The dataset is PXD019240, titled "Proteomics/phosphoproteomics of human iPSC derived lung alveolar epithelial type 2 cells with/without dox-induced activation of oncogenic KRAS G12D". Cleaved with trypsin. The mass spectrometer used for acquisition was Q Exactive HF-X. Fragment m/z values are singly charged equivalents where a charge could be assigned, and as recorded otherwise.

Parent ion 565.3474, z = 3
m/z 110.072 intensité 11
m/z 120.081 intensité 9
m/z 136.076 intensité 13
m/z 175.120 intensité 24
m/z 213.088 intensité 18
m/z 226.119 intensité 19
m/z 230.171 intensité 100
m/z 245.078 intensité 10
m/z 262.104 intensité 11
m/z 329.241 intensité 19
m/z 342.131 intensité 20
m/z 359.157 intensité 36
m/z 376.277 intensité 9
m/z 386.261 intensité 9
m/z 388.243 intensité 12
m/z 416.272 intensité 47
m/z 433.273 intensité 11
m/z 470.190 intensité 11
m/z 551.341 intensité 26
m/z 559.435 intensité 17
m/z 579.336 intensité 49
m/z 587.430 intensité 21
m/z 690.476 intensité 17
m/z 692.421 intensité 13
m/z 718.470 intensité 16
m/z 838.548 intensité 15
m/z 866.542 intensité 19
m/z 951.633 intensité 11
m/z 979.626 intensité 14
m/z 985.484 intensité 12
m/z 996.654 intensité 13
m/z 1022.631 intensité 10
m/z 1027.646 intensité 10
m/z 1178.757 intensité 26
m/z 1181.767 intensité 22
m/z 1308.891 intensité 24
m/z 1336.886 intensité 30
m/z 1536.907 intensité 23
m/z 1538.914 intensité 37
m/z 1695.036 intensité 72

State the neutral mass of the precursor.
First m/z − 1.00728, then × 3: 1693.020 Da.

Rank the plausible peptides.
(tmt)-K(tmt)MFLK(tmt)PQD
Match confidence: very strong, 99%
Next best: none

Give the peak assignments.
230.171 is cleaved tag; 359.157 is y_3; 587.430 is b_1; 342.131 is y_3-NH3; 690.476 is a_2; 559.435 is a_1; 718.470 is b_2; 433.273 is b_3^2; 262.104 is y_2; 245.078 is y_2-NH3; 120.081 is immonium F

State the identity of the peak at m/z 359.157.
The ion at m/z 359.157 is y_3, corresponding to the last 3 residues (PQD), charge 1+.